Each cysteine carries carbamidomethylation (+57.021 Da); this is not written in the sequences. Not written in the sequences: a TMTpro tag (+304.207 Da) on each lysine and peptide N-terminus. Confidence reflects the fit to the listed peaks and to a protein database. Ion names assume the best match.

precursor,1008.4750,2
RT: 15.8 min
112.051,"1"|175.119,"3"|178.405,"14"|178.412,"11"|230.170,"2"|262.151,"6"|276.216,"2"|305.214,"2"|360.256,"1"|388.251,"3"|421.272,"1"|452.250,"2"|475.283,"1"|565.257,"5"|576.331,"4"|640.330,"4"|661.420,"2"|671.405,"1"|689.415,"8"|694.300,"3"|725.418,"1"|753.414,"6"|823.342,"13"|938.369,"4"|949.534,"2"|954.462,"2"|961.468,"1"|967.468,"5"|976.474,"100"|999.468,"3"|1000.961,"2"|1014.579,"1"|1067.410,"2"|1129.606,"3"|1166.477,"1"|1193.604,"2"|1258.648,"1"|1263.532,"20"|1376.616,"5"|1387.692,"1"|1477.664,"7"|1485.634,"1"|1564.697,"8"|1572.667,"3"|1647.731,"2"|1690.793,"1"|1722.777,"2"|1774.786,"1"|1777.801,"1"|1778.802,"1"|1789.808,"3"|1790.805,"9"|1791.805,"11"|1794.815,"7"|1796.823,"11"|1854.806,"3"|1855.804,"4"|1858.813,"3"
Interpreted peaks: 175.119 (y1), 262.151 (y2), 305.214 (tag ion), 452.250 (b1), 475.283 (b2-CH4SO), 565.257 (y5), 576.331 (b3-CH4SO), 640.330 (b3), 689.415 (b4-CH4SO), 694.300 (y6), 725.418 (a4), 753.414 (b4), 823.342 (y7), 938.369 (y8), 949.534 (b6), 976.474 (parent-CH4SO++), 999.468 (parent-H2O++), 1014.579 (b7-CH4SO), 1067.410 (y9), 1129.606 (b8-CH4SO), 1166.477 (y10), 1193.604 (b8), 1258.648 (b9-CH4SO), 1263.532 (y11), 1376.616 (y12), 1387.692 (b10-CH4SO), 1477.664 (y13), 1564.697 (y14), 1690.793 (b13-CH4SO)
Sequence: M(ox)STLPVEDEESSESR
Assignment confidence: 0.99
Molecular formula: C75[13C]7H135N19[15N]2O35S | Calculated monoisotopic mass: 2014.9326 Da | Bond coverage: 12 of 14 | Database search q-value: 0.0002 | Source protein: General transcription factor II-I (GTF2I, P78347) | Protein positions: 6-20 | Neutral mass: 2014.935 Da | Specificity: one end was not made by the enzyme | Order not shown by the fragments: S11-E13

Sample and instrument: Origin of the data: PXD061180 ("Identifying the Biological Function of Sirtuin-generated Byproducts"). The sample was obtained from Homo sapiens. Sample details: strain: HCT116; material: cell lysate; extract: soluble fraction after 48-58 °C heat gradient; multiplexed treatments: water control, O-acetyl-ADP-ribose, ADP-ribose, nicotinamide, NAD, AMP (1 mM each). Peptides were produced with trypsin as the protease. The fragmentation method was HCD, and the measurements were made on Orbitrap Fusion Lumos.